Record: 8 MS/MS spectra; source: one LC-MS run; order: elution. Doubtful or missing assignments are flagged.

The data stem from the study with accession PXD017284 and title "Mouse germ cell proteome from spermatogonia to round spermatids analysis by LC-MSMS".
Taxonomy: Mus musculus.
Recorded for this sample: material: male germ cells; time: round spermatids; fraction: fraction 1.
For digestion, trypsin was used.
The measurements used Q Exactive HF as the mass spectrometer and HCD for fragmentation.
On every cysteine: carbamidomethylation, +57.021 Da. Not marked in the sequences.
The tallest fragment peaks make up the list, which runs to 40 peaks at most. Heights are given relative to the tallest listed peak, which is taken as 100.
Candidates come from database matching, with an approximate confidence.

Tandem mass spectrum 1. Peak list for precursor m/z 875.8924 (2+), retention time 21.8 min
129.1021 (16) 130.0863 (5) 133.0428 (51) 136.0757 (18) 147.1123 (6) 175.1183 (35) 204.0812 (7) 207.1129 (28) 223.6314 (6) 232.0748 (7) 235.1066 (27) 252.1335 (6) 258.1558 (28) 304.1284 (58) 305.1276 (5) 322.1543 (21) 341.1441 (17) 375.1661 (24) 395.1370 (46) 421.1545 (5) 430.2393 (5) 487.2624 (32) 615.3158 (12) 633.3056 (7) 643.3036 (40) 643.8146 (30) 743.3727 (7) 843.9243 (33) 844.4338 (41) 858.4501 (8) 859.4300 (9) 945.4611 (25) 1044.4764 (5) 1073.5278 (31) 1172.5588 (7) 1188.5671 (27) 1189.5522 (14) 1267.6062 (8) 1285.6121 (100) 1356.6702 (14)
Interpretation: AYCAPN(deam)QTTQQGPSAR
Confidence in the match: high, 99%
Calculated monoisotopic mass: 1749.7740 Da
Stretches of unproven order: A1-Y2, P13-A15
Ion assignments: 175.1183 y1, 430.2393 y4, 487.2624 y5, 615.3158 y6, 743.3727 y7, 844.4338 y8, 945.4611 y9, 1073.5278 y10, 1188.5671 y11, 1285.6121 y12, 643.3036 y12(2+), 1356.6702 y13, 235.1066 b2, 395.1370 b3, 1267.6062 y12-H2O, 207.1129 a2, 204.0812 int CA-CO, 232.0748 int CA, 341.1441 int PN(deam)Q, 133.0428 Imm-C(cam), 136.0757 Imm-Y

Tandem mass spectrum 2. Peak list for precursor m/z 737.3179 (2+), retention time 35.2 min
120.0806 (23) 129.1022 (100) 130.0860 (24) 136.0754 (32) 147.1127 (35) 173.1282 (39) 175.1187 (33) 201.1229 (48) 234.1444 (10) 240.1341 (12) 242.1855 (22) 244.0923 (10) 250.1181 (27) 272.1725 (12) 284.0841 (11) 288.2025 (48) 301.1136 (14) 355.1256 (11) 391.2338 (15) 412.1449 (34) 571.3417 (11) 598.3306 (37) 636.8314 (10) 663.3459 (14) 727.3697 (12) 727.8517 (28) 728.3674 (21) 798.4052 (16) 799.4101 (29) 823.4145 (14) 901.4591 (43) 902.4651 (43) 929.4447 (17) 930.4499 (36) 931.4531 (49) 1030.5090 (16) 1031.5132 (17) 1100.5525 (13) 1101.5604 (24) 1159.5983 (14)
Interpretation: NYNTDGSESNPFK via the M+1 peak
Confidence in the match: very low, 35%
Ion assignments: 147.1127 y1, 391.2338 y3, 129.1022 y1-H2O, 130.0860 y1-NH3, 250.1181 a2, 120.0806 Imm-F, 136.0754 Imm-Y

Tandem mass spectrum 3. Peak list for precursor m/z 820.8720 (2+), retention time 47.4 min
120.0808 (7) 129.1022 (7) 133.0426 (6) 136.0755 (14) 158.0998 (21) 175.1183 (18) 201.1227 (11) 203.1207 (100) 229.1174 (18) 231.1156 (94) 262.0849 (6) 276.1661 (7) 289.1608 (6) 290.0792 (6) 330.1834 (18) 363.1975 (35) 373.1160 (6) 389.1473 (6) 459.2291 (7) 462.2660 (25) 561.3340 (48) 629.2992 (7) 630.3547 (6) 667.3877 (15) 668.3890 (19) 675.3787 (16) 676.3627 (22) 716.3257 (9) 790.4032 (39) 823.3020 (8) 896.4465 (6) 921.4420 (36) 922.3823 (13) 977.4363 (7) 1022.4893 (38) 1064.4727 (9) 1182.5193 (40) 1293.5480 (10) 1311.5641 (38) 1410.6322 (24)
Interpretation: MVVECTMNN(deam)VVSTR
Confidence in the match: medium, 80%
Other contenders: MVVECTMN(deam)NVVSTR (very low, 20%)
The doubt is over which residue is modified.
Ion assignments, taking the likeliest candidate: 175.1183 y1, 276.1661 y2, 363.1975 y3, 462.2660 y4, 561.3340 y5, 676.3627 y6, 790.4032 y7, 921.4420 y8, 1022.4893 y9, 1182.5193 y10, 1311.5641 y11, 1410.6322 y12, 231.1156 b2, 330.1834 b3, 459.2291 b4, 1293.5480 y11-H2O, 203.1207 a2, 201.1227 int VE-CO, 229.1174 int VE, 262.0849 int CT, 290.0792 int EC, 389.1473 int VEC, 133.0426 Imm-C(cam)

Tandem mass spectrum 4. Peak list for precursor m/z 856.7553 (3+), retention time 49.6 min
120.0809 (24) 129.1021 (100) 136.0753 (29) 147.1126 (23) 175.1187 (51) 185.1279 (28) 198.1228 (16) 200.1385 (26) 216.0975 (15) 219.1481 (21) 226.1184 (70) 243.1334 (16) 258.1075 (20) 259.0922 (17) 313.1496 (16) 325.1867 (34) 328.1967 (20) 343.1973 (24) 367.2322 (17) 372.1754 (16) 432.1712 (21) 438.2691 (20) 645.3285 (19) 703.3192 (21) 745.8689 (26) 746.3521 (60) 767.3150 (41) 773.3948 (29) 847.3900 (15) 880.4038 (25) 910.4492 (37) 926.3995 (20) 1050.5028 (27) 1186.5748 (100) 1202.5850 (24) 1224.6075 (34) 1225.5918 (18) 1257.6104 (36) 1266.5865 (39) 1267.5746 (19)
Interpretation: AKQELEEAQDTVSNLHQQVQDR via the M+2 peak
Confidence in the match: fairly high, 90%
Calculated monoisotopic mass: 2565.2419 Da
Stretches of unproven order: A1-K2, E4-V12, S13-L15, Q18-D21
Ion assignments: 175.1187 y1, 645.3285 y5, 773.3948 y6, 910.4492 y7, 1224.6075 y10, 200.1385 b2, 328.1967 b3

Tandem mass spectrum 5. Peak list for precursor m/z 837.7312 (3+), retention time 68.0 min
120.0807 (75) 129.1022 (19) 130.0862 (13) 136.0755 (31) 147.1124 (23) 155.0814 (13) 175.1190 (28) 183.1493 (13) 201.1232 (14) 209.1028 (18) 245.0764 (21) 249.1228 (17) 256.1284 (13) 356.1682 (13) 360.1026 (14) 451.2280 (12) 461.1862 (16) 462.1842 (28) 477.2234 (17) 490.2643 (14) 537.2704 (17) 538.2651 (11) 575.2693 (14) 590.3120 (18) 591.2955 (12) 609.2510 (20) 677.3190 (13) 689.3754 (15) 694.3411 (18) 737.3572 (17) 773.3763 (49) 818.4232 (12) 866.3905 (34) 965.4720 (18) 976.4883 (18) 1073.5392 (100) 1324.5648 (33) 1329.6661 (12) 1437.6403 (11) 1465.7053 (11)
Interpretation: HELASAQEVDEDLPGTEVLGNMR via the M+1 peak
Confidence in the match: high, 99%
Calculated monoisotopic mass: 2509.1755 Da
Stretches of unproven order: H1-A4, A6-Q7, D10-D12, G15-T16, G20-M22
Ion assignments: 175.1190 y1, 477.2234 y4, 590.3120 y5, 689.3754 y6, 818.4232 y7, 976.4883 y9, 1073.5392 y10, 537.2704 y10(2+), 773.3763 y14(2+), 451.2280 b4, 538.2651 b5, 737.3572 b7, 866.3905 b8, 965.4720 b9, 1324.5648 b12, 1437.6403 b13, 591.2955 b6-H2O, 155.0814 int PG, 245.0764 int DE, 256.1284 int PGT, 360.1026 int DED

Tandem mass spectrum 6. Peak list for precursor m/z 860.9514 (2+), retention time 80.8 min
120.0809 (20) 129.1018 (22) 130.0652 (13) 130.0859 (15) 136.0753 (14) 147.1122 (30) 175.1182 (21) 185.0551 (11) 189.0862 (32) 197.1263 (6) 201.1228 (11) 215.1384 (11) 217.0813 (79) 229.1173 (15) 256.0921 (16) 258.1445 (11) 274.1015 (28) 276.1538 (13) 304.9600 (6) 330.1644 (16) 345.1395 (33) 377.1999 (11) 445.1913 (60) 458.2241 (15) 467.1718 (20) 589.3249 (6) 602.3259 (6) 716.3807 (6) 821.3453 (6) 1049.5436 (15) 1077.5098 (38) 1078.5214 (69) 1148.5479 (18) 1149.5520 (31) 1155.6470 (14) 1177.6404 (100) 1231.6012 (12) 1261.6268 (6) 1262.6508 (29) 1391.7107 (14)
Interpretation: SELDVPVEILNITEK with a sodium ion in place of a proton (+21.982 Da); the site is not settled
Confidence in the match: fairly high, 90%
Ion assignments: 147.1122 y1, 276.1538 y2, 377.1999 y3, 1177.6404 y10, 589.3249 y10(2+), 217.0813 b2, 330.1644 b3, 445.1913 b4, 129.1018 y1-H2O, 130.0859 y1-NH3, 258.1445 y2-H2O, 189.0862 a2, 197.1263 int VP, 201.1228 int LD-CO, 215.1384 int IT, 229.1173 int LD, 458.2241 int NITE

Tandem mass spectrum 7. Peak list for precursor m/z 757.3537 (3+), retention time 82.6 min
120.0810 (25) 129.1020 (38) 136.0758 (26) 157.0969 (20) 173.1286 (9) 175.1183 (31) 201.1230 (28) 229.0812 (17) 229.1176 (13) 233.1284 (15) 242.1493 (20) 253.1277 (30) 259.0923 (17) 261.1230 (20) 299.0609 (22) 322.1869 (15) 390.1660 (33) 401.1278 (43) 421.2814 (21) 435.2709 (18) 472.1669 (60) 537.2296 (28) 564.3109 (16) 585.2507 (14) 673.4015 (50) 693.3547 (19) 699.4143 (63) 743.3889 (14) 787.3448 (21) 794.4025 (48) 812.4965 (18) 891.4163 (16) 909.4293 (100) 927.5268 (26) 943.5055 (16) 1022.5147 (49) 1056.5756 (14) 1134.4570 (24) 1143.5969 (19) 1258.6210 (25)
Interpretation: LQGTEEEMTDIIDTEELFR via the M+1 peak
Confidence in the match: high, 99%
Calculated monoisotopic mass: 2268.0468 Da
Stretches of unproven order: L1-Q2, G3-E7, M8-D10
Ion assignments: 175.1183 y1, 322.1869 y2, 435.2709 y3, 564.3109 y4, 693.3547 y5, 794.4025 y6, 909.4293 y7, 1022.5147 y8, 242.1493 b2, 787.3448 b7, 1134.4570 b10, 891.4163 y7-H2O, 120.0810 Imm-F

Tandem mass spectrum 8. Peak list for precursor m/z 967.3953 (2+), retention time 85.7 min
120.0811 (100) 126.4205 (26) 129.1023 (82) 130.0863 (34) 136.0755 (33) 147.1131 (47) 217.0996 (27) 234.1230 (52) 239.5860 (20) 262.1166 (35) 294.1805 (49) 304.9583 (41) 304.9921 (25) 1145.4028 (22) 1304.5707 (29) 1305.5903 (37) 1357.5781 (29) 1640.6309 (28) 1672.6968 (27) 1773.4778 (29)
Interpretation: NFDEALVDYFCDEFK with a sodium ion in place of a proton (+21.982 Da) (unlocalised)
Confidence in the match: low, 40%
Ion assignments: 147.1131 y1, 294.1805 y2, 1145.4028 y8, 1357.5781 y10, 1672.6968 y13, 262.1166 b2, 1640.6309 b13, 129.1023 y1-H2O, 130.0863 y1-NH3, 234.1230 a2, 120.0811 Imm-F, 136.0755 Imm-Y